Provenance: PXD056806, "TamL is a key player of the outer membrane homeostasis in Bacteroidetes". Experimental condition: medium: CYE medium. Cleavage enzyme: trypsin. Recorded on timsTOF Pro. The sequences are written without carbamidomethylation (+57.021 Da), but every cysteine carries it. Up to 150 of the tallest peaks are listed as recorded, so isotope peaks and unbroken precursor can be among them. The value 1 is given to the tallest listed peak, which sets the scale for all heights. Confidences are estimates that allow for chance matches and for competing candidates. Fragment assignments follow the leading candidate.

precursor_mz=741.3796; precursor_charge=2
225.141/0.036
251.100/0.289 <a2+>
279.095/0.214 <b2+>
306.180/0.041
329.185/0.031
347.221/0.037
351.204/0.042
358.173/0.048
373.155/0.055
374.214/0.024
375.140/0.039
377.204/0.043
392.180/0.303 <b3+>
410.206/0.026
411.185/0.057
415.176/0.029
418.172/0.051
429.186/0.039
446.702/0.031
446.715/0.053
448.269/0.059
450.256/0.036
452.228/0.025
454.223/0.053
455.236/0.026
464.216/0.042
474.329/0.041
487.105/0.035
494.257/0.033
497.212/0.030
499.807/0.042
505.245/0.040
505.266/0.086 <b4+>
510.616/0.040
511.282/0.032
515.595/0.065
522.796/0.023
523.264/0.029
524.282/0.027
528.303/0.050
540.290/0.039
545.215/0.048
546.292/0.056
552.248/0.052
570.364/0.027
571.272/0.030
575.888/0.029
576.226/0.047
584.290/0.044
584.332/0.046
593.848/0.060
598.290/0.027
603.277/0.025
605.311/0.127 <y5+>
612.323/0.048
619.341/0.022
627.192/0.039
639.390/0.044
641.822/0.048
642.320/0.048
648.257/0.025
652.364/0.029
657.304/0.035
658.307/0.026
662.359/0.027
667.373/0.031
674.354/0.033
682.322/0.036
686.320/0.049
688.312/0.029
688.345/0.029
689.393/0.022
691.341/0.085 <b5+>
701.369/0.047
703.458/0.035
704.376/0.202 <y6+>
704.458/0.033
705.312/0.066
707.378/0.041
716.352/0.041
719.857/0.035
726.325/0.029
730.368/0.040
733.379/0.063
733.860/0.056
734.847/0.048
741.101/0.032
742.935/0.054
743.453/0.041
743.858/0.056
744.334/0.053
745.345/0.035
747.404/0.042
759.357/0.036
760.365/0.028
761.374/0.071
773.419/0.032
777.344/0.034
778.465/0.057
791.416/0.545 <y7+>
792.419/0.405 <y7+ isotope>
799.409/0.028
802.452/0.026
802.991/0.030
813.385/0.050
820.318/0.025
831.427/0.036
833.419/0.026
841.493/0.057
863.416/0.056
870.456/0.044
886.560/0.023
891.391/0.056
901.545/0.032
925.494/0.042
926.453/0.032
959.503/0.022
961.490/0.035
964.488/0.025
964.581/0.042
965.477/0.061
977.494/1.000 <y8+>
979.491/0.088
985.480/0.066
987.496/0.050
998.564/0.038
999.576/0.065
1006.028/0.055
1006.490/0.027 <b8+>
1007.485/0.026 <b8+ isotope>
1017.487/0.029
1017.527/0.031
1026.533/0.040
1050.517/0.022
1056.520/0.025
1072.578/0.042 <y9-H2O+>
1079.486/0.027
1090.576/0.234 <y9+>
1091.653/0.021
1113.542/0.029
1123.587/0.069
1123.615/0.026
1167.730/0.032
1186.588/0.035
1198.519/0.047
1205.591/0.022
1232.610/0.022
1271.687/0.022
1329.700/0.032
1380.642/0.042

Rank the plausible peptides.
DYIIWSVEESLK, very strong

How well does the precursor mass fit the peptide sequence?
The calculated m/z comes out at 741.3798, for an error of -0.2 ppm.